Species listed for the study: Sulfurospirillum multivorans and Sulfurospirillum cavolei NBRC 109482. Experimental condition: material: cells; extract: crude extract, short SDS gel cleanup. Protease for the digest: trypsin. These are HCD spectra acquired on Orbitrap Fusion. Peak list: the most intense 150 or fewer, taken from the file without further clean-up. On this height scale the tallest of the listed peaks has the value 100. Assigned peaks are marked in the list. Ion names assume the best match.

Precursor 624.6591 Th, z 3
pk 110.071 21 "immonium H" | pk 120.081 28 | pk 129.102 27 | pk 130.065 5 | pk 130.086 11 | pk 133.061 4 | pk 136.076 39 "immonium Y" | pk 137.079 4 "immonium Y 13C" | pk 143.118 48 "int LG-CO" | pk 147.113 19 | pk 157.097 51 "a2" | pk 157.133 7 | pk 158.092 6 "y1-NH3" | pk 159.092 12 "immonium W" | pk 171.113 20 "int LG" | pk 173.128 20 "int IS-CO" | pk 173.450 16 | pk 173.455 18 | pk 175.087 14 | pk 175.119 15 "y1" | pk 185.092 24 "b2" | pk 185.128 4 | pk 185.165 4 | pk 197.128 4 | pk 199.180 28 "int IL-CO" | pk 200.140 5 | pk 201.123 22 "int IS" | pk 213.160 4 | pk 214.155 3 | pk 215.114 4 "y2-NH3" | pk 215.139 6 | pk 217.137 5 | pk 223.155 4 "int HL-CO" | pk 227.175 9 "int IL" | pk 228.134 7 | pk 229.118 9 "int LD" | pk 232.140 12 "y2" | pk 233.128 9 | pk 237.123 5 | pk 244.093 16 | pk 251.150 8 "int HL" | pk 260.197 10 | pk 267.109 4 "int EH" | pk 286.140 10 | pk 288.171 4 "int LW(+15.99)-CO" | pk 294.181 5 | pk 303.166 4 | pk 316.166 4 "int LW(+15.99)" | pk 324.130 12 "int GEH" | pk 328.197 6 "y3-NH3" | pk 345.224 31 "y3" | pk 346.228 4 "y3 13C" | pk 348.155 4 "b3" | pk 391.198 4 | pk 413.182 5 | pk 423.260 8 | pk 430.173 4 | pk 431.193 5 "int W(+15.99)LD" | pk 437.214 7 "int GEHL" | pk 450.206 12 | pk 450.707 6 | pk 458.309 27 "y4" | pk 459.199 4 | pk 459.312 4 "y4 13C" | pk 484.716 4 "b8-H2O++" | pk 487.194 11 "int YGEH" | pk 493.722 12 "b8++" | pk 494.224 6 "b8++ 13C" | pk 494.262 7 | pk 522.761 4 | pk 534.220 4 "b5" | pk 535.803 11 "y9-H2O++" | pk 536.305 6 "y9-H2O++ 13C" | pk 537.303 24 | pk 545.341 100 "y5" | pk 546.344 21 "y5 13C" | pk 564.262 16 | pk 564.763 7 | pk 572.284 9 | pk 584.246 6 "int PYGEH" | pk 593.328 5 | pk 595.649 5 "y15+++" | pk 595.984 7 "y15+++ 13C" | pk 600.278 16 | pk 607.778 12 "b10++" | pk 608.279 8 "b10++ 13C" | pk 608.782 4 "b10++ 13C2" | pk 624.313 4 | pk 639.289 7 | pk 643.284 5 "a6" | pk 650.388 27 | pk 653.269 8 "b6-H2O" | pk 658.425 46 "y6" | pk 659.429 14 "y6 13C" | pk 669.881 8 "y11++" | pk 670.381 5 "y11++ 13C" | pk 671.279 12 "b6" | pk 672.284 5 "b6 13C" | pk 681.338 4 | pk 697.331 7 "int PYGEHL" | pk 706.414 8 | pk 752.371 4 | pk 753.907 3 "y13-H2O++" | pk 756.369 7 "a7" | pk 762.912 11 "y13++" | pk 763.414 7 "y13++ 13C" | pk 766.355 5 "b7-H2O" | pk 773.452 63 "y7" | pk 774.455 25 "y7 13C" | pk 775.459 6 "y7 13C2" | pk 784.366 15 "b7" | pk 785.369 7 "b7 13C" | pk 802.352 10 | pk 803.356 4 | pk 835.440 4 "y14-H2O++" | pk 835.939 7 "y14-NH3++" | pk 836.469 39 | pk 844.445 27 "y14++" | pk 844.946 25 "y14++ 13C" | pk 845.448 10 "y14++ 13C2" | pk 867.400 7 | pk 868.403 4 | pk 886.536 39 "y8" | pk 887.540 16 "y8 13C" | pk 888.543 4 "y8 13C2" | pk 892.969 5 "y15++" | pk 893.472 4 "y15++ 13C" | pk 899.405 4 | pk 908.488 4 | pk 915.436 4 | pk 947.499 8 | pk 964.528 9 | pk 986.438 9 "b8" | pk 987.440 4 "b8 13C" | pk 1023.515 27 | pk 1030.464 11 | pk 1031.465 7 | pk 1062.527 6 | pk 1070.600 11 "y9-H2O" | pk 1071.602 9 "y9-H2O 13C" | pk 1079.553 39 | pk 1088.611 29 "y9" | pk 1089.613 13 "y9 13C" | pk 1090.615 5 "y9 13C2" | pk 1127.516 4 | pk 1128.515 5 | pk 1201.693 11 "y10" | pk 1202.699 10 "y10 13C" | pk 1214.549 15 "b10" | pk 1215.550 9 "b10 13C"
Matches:
#1 SPYGEHLW(+15.99)LDISILGR [0.90]
PTMs: oxidation on W8 | Elemental formula: C86H130N22O25 | Precursor mass error: -1.2 ppm | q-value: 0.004 | From protein: Fumarate reductase flavoprotein subunit (frdA, A0AA86AJI6) | Taxon: Sulfurospirillum multivorans | Observed mass: 1870.955 Da | Order not shown by the fragments: G4-E5